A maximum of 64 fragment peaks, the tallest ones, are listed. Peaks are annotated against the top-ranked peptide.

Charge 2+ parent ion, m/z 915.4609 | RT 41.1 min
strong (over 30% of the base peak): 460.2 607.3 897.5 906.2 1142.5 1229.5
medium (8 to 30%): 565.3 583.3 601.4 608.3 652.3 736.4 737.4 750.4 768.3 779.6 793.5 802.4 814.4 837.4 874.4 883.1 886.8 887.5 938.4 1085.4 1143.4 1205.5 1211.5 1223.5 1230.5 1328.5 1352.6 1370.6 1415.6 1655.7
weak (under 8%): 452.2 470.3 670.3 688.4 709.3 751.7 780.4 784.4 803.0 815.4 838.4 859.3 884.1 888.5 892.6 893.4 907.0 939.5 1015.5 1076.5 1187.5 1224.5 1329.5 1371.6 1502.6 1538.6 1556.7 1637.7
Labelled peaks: 460.2 is y3, 607.3 is y4, 736.4 is y5, 837.4 is y6, 938.4 is y7, 1085.4 is y8, 1142.5 is y9, 1229.5 is y10, 1328.5 is y11, 1415.6 is y12, 1502.6 is y13, 751.7 is y13^2, 802.4 is y14^2, 601.4 is b6, 688.4 is b7, 892.6 is b9, 1223.5 is b12, 1370.6 is b13, 1556.7 is b14, 1655.7 is b15, 1211.5 is y10-18, 793.5 is y14-18^2, 583.3 is b6-18, 670.3 is b7-18, 874.4 is b9-18, 1076.5 is b11-18, 1205.5 is b12-18, 1352.6 is b13-18, 1538.6 is b14-18, 1637.7 is b15-18, 906.2 is prec-18^2, 608.3 is y4 iso1, 737.4 is y5 iso1, 838.4 is y6 iso1, 939.5 is y7 iso1, 1143.4 is y9 iso1, 1224.5 is b12 iso1, 1230.5 is y10 iso1, 1329.5 is y11 iso1, 1371.6 is b13 iso1
Suggested sequence: IITSSVSGM(+15.99)TTEFWVR
Probability: 0.99
Monoisotopic mass: 1828.9029 Da
Matched intensity: 72%
Bond coverage: 14 of 15
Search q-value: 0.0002
Order not fixed by the main ion series: none

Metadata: Conditions of this sample: run type: standard; material: synthetic tryptic peptide pool. Recorded with CID fragmentation (instrument: Orbitrap Fusion ETD). Fragment tolerance: 0.5 m/z. Material: synthetic peptides.